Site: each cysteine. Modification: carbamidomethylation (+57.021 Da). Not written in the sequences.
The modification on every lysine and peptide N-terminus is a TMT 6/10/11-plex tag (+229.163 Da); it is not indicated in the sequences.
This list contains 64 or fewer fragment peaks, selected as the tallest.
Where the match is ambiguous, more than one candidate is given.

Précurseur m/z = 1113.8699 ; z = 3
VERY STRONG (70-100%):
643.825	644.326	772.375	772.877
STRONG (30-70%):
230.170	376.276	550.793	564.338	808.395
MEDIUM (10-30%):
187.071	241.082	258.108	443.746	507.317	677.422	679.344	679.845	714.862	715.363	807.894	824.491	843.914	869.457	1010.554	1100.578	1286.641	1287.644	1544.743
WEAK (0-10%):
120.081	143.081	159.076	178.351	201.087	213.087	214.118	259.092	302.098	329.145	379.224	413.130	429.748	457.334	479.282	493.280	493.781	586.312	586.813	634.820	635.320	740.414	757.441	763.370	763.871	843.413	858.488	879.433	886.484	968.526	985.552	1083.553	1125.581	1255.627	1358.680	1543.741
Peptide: LREEEVDADAADAAAAEEEDGEFLGMK
Probability correct: 0.99
Chemical formula: C135[13C]8H225N33[15N]2O54S; Mass error: +0.4 ppm; Cleavages seen: 18 of 26; Source protein: Protein YIPF3 (YIPF3, Q9GZM5); Protein positions: 57-83; Organism: Homo sapiens; Order taken from the database: L1-E4, A15-E19, G21-E22
Assigned peaks: 376.276 is y1, 507.317 is y2, 564.338 is y3, 677.422 is y4, 824.491 is y5, 1010.554 is y7, 1125.581 is y8, 757.441 is b4, 379.224 is b4²⁺, 886.484 is b5, 443.746 is b5²⁺, 985.552 is b6, 493.280 is b6²⁺, 1100.578 is b7, 550.793 is b7²⁺, 586.312 is b8²⁺, 1286.641 is b9, 643.825 is b9²⁺, 679.344 is b10²⁺, 714.862 is b11²⁺, 1543.741 is b12, 772.375 is b12²⁺, 807.894 is b13²⁺, 843.413 is b14²⁺, 740.414 is b4-NH3, 869.457 is b5-NH3, 968.526 is b6-NH3, 1083.553 is b7-NH3, 634.820 is b9-H2O²⁺, 763.370 is b12-H2O²⁺, 858.488 is a5, 143.081 is int. AA, 159.076 is int. DA-CO, 187.071 is int. DA, 201.087 is int. AE, 214.118 is int. AAA, 241.082 is int. EE-H2O, 258.108 is int. ADA, 259.092 is int. EE, 302.098 is int. DAD, 329.145 is int. ADAA, 120.081 is immonium F, 230.170 is cleaved tag, 493.781 is b6²⁺ M+1, 586.813 is b8²⁺ M+1, 635.320 is b9-H2O²⁺ M+1, 644.326 is b9²⁺ M+1, 679.845 is b10²⁺ M+1, 715.363 is b11²⁺ M+1, 763.871 is b12-H2O²⁺ M+1, 772.877 is b12²⁺ M+1, 808.395 is b13²⁺ M+1, 843.914 is b14²⁺ M+1, 1287.644 is b9 M+1, 1544.743 is b12 M+1

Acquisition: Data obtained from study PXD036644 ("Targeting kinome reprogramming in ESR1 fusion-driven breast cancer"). Species listed for the study: Homo sapiens and Mus musculus. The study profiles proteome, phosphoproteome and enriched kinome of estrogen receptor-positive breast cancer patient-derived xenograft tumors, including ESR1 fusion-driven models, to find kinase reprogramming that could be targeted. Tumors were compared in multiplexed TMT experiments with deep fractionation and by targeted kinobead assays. Experimental condition: material: patient-derived xenograft tumor; clinical group: ER-positive breast cancer; fraction: 05. The proteins had been digested by trypsin. Fragmentation by HCD; spectra measured on LTQ Orbitrap.